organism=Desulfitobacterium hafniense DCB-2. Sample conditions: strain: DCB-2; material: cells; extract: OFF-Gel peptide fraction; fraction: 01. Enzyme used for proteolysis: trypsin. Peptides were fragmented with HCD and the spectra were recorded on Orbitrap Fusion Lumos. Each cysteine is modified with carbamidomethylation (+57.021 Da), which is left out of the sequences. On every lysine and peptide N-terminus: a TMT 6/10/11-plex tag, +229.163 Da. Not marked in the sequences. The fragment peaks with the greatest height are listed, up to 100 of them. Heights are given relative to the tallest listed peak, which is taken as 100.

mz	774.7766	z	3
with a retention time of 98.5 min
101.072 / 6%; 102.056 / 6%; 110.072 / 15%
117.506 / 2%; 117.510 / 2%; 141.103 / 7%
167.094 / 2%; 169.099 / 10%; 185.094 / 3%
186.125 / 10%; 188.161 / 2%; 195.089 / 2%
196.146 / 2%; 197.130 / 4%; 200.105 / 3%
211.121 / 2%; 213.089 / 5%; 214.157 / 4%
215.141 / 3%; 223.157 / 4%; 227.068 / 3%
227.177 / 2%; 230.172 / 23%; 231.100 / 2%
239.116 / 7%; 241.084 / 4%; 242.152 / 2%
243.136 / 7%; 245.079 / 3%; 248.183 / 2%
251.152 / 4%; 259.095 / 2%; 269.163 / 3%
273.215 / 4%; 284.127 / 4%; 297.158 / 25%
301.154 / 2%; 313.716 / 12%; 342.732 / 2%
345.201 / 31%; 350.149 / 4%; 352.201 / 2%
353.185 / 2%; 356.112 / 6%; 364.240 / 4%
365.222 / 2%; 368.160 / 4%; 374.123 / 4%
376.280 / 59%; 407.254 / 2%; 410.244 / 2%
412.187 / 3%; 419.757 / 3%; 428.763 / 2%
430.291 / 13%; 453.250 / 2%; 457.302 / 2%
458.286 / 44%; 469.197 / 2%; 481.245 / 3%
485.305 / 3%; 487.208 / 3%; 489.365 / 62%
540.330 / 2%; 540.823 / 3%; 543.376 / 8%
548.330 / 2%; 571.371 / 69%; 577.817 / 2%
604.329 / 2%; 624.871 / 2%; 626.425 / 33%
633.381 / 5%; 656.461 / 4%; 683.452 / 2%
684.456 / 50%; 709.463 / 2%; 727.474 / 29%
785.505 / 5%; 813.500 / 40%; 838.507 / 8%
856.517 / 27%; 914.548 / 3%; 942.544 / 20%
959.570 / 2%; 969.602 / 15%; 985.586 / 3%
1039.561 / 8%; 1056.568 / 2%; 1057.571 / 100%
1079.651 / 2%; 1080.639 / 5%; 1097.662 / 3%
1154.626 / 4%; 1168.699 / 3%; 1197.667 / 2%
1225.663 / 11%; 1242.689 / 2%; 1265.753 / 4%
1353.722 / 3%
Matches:
1) DIILEEDPAQIETHLK (confidence 0.99)
Modifications: only the fixed ones; Monoisotopic mass: 2321.2884 Da; Intensity explained: 93%; Bond coverage: 15 of 15; From protein: Methyl-accepting chemotaxis sensory transducer (Dhaf_3774, B8FRN0); Protein positions: 72-87; Protein's organism: Desulfitobacterium hafniense; Order not shown by the fragments: none
Annotation: y1 = 376.280, y2 = 489.365, y3 = 626.425, y3 2+ = 313.716, y4 = 727.474, y4 2+ = 364.240, y5 = 856.517, y5 2+ = 428.763, y6 = 969.602, y6 2+ = 485.305, y7 = 1097.662, y8 = 1168.699, y9 = 1265.753, y9 2+ = 633.381, b1 = 345.201, b2 = 458.286, b3 = 571.371, b4 = 684.456, b5 = 813.500, b6 = 942.544, b7 = 1057.571, b8 = 1154.626, b9 = 1225.663, b10 = 1353.722, y4-H2O = 709.463, y5-H2O = 838.507, y5-H2O 2+ = 419.757, y7-H2O = 1079.651, y7-NH3 = 1080.639, y7-H2O 2+ = 540.330, y7-NH3 2+ = 540.823, y9-NH3 2+ = 624.871, b7-H2O = 1039.561, a2 = 430.291, a3 = 543.376, a4 = 656.461, a5 = 785.505, a6 = 914.548, a9 = 1197.667, int(PA-CO) = 141.103, int(PA) = 169.099, int(DP-CO) = 185.094, int(AQ) = 200.105, int(TH-CO) = 211.121, int(DP) = 213.089, int(QI-CO) = 214.157, int(LE-CO) = 215.141, int(HL-CO) = 223.157, int(ED-H2O) = 227.068, int(II) = 227.177, int(ET) = 231.100, int(TH) = 239.116, int(EE-H2O) = 241.084, int(QI) = 242.152, int(LE) = 243.136, int(ED) = 245.079, int(HL) = 251.152, int(EE) = 259.095, int(DPA) = 284.127, int(PAQ) = 297.158, int(ETH-H2O) = 350.149, int(THL) = 352.201, int(EED-H2O) = 356.112, int(ETH) = 368.160, int(EED) = 374.123, int(PAQI) = 410.244, int(DPAQ) = 412.187, int(IETH) = 481.245, int(LEED) = 487.208, immonium Q = 101.072, immonium E = 102.056, immonium H = 110.072, whole tag = 230.172